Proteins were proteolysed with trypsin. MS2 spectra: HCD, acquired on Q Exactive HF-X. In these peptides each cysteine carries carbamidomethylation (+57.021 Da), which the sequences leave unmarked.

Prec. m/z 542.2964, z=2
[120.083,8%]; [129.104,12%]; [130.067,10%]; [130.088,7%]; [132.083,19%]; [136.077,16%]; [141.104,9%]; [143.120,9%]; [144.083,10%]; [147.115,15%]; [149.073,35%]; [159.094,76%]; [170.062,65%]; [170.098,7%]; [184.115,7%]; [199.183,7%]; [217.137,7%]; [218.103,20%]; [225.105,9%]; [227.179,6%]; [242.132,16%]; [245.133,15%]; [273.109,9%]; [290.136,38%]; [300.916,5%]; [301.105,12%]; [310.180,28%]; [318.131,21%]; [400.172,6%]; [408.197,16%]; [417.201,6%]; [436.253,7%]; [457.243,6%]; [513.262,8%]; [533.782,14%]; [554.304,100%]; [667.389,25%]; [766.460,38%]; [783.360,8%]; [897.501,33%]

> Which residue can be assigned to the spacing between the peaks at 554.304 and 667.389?
Gap: 113.085 | Match: leucine or isoleucine (L/I) | Residue mass: 113.084

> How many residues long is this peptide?
Peptide length = 8 residues.

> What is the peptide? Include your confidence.
WMVLPFYK (99%)

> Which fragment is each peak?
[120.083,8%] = imm. F; [129.104,12%] = y1-H2O; [130.067,10%] = ?; [130.088,7%] = y1-NH3; [132.083,19%] = ?; [136.077,16%] = imm. Y; [141.104,9%] = ?; [143.120,9%] = ?; [144.083,10%] = ?; [147.115,15%] = y1; [149.073,35%] = ?; [159.094,76%] = imm. W; [170.062,65%] = ?; [170.098,7%] = ?; [184.115,7%] = ?; [199.183,7%] = ?; [217.137,7%] = int. PF-CO; [218.103,20%] = ?; [225.105,9%] = ?; [227.179,6%] = ?; [242.132,16%] = ?; [245.133,15%] = int. PF; [273.109,9%] = ?; [290.136,38%] = a2; [300.916,5%] = ?; [301.105,12%] = ?; [310.180,28%] = y2; [318.131,21%] = b2; [400.172,6%] = ?; [408.197,16%] = int. PFY; [417.201,6%] = b3; [436.253,7%] = ?; [457.243,6%] = ?; [513.262,8%] = ?; [533.782,14%] = precursor-NH3++; [554.304,100%] = y4; [667.389,25%] = y5; [766.460,38%] = y6; [783.360,8%] = ?; [897.501,33%] = y7

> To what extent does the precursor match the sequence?
Theoretical m/z 542.2884; mass error +14.7 ppm.

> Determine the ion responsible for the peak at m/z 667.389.
The ion observed at m/z 667.389 is y5. It represents the last 5 residues (LPFYK), charge 1+.

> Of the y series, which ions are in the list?
y1, y2, y4, y5, y6 and y7.